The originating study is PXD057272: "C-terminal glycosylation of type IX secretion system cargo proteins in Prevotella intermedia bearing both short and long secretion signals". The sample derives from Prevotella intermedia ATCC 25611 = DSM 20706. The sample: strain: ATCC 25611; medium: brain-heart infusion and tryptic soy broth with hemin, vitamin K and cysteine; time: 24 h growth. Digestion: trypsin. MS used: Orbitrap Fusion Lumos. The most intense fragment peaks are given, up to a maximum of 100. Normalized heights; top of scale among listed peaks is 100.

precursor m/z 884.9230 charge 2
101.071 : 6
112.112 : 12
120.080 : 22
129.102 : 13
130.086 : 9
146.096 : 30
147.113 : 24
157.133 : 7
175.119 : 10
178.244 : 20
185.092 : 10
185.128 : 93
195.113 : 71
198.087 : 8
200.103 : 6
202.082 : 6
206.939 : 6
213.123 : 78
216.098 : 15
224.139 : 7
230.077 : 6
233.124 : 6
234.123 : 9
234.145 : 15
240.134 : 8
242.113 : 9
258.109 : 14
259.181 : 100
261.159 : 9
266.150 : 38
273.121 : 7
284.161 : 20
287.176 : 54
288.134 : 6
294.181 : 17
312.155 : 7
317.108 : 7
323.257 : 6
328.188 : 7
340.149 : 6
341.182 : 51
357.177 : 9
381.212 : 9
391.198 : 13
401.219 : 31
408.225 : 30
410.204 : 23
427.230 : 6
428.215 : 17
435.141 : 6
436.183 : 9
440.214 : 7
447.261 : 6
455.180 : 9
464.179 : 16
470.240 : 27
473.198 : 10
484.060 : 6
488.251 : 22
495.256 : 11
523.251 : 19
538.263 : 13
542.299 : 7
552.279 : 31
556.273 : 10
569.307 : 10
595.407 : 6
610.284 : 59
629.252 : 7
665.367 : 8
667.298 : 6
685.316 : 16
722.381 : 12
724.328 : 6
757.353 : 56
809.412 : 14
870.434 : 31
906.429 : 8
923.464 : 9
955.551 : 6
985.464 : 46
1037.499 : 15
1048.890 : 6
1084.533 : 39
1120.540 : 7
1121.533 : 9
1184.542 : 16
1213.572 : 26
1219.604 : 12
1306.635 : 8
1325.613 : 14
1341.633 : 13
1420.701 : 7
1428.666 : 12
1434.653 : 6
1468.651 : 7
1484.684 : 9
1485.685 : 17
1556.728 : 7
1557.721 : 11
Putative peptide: [+26.0157]-VSAGSQEVDIFSDNFK, 85%
Modifications: an acetaldehyde adduct on the N-terminus
Calculated mass: 1767.8315 Da
Precursor error: -0.1 ppm
Bond coverage: 14 of 15
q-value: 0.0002
What each peak is: a2 (185.128), b2 (213.123), b2-H2O (195.113), y5 (610.284), y6 (757.353), b4 (341.182), y8 (985.464), y9 (1084.533), b3-H2O (266.150), y7 (870.434), y3 (408.225), y10 (1213.572), y1 (147.113), b5-H2O (410.204), imm F (120.080), b3 (284.161), y4 (523.251), y2 (294.181), b5 (428.215), y13 (1485.685), int. FSDN (464.179), b7 (685.316), int. SQ (216.098), int. QE (258.109), b6-H2O (538.263), y11 (1341.633), y1-H2O (129.102), y3-NH3 (391.198), y12 (1428.666), y14 isotope (1557.721), b6 (556.273), int. QEV (357.177), int. IF (261.159), y1-NH3 (130.086), int. SQ-H2O (198.087), int. GSQ (273.121), y14 (1556.728), int. VDI (328.188), int. SDN (317.108), y13-NH3 (1468.651), int. DN (230.077), int. DN-CO (202.082), imm Q (101.071)